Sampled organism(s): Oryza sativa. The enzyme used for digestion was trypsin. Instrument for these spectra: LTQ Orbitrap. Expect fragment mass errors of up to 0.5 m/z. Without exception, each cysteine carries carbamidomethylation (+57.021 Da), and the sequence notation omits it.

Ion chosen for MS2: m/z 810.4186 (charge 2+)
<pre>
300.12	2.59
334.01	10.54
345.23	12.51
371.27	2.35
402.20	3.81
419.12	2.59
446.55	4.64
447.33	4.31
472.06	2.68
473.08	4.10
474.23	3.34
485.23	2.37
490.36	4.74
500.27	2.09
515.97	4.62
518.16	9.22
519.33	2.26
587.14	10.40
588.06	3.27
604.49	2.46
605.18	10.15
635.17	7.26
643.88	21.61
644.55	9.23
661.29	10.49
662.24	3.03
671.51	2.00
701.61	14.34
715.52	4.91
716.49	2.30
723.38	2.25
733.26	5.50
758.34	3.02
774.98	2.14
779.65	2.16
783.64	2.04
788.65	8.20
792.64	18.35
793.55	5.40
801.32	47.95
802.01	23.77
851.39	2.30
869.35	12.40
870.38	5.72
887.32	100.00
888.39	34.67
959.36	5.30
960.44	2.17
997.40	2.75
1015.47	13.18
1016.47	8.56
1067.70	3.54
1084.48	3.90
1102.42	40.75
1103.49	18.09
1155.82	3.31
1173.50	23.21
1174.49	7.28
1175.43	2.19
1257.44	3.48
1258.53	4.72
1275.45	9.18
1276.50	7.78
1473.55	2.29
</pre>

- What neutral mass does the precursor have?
  1618.823 Da, found by subtracting 1.00728 from the m/z and multiplying the difference by 2.

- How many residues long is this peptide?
  Length: 16 residues.

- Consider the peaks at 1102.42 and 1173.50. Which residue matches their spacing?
  Between the peaks lies a gap of 71.08, matching alanine (A), for which the residue mass is 71.04.

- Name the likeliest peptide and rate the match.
    AFDLASKPEGTGTPTK [confident, 99%]

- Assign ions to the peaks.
  y3 (345.23) | y7 (661.29) | y9 (887.32) | y10 (1015.47) | y11 (1102.42) | y12 (1173.50) | y13++ (643.88) | y14++ (701.61) | y15++ (774.98) | b3 (334.01) | b5 (518.16) | b6 (605.18) | b7 (733.26) | b9 (959.36) | b12 (1174.49) | b13 (1275.45) | b15 (1473.55) | y5-H2O (485.23) | y9-H2O (869.35) | y10-H2O (997.40) | y11-H2O (1084.48) | b6-H2O (587.14) | b13-H2O (1257.44) | b13-NH3 (1258.53) | a4 (419.12) | precursor-H2O++ (801.32) | b5 iso1 (519.33) | b6-H2O iso1 (588.06) | y7 iso1 (662.24) | y9 iso1 (888.39) | b9 iso1 (960.44) | y11 iso1 (1103.49) | b12 iso1 (1175.43) | b13 iso1 (1276.50)

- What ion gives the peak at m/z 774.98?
  For m/z 774.98, the assignment is y15++: the last 15 residues (FDLASKPEGTGTPTK), charge 2+.

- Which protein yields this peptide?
  Os03g0822200 protein (OSJNBb0081B07.22, B9F711), residues 229 to 244.